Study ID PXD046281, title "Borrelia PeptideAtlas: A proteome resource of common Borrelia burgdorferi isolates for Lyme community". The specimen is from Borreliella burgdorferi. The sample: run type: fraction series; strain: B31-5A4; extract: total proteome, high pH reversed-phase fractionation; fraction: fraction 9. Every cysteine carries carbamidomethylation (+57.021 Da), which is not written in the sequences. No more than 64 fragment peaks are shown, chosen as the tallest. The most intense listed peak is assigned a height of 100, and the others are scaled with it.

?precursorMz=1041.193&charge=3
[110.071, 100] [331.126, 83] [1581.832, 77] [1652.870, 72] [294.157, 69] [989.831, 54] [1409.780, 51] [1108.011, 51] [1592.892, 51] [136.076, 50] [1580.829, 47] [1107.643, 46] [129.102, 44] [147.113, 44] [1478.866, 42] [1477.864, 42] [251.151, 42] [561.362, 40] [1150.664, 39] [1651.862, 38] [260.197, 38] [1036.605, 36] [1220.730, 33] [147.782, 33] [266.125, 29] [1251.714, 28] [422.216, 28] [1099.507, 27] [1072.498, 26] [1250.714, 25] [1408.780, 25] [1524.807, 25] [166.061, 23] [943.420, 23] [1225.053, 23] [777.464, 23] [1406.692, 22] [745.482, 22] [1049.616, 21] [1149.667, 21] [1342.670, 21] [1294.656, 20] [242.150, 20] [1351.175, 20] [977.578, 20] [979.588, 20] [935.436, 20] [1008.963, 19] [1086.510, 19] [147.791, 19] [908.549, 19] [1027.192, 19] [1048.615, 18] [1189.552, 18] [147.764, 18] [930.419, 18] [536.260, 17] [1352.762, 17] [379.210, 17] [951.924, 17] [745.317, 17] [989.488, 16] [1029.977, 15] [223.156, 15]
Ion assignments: no ion series assigned
Hits: not identified
Observed mass: 3120.557 Da